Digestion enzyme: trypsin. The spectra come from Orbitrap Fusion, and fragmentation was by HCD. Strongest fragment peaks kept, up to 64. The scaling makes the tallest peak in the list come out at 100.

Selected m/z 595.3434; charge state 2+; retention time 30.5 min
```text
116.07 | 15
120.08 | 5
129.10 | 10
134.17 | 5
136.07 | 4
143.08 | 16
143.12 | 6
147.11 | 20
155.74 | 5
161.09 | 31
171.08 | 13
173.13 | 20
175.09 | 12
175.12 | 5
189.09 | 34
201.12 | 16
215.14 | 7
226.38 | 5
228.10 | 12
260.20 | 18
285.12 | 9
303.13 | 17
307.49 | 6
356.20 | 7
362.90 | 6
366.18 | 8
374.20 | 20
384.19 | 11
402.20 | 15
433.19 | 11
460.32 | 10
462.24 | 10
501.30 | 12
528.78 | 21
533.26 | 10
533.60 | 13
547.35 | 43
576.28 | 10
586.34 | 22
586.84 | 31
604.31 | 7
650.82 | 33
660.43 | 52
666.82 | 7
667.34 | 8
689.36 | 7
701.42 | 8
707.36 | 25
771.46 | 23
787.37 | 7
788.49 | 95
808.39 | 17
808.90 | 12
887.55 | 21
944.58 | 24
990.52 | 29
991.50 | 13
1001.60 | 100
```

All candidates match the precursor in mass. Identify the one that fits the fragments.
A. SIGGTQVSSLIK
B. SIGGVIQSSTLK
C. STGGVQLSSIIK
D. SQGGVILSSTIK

Candidate C: STGGVQLSSIIK. Matching the b and y ions to the spectrum gives 5 for A, 3 for B, 13 for C and 2 for D.

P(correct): 0.99
Matched peaks:
m/z 129.10: y1-H2O
m/z 147.11: y1
m/z 161.09: a2
m/z 171.08: b2-H2O
m/z 173.13: internal-LS-CO
m/z 189.09: b2
m/z 201.12: internal-LS
m/z 228.10: b3-H2O
m/z 260.20: y2
m/z 285.12: b4-H2O
m/z 303.13: b4
m/z 374.20: a5
m/z 384.19: b5-H2O
m/z 402.20: b5
m/z 460.32: y4
m/z 501.30: y10++
m/z 547.35: y5
m/z 586.34: precursor-H2O++
m/z 586.84: precursor-H2O++ 13C
m/z 660.43: y6
m/z 771.46: y7-NH3
m/z 788.49: y7
m/z 887.55: y8
m/z 944.58: y9
m/z 1001.60: y10